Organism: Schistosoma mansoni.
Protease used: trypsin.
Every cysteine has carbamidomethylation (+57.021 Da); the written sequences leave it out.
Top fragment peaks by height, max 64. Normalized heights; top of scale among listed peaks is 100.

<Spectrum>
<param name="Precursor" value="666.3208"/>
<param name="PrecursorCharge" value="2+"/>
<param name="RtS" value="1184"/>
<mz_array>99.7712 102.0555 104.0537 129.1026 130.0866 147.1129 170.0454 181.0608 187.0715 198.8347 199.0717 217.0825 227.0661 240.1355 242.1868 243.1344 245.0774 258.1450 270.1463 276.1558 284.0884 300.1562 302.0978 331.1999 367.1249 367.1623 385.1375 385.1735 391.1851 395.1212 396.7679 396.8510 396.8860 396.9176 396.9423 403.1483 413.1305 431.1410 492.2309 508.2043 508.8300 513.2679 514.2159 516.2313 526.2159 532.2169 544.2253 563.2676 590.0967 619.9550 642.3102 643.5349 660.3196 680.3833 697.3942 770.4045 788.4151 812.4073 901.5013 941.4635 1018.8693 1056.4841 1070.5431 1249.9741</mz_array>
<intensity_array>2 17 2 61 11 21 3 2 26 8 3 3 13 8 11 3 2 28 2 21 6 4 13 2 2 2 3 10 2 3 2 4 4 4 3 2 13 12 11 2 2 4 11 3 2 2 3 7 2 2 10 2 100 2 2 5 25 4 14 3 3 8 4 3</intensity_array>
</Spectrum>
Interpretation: EDGELKPATDEK
Confidence in the match: very strong, 99%
Could also be: none in contention
Modifications: none
Precursor error: +1.4 ppm
Explained intensity: 85%
Order not shown by the fragments: E1-D2
Annotated peaks: 147.1129 [y1]; 276.1558 [y2]; 391.1851 [y3]; 492.2309 [y4]; 563.2676 [y5]; 660.3196 [y6]; 788.4151 [y7]; 901.5013 [y8]; 245.0774 [b2]; 302.0978 [b3]; 431.1410 [b4]; 544.2253 [b5]; 941.4635 [b9]; 1056.4841 [b10]; 129.1026 [y1-H2O]; 130.0866 [y1-NH3]; 258.1450 [y2-H2O]; 642.3102 [y6-H2O]; 770.4045 [y7-H2O]; 1070.5431 [y10-NH3]; 227.0661 [b2-H2O]; 284.0884 [b3-H2O]; 413.1305 [b4-H2O]; 526.2159 [b5-H2O]; 102.0555 [a1]; 217.0825 [a2]; 403.1483 [a4]; 516.2313 [a5]; 187.0715 [int. GE]; 242.1868 [int. LK]; 243.1344 [int. EL]; 270.1463 [int. PAT]; 300.1562 [int. GEL]; 385.1735 [int. PATD]; 514.2159 [int. PATDE]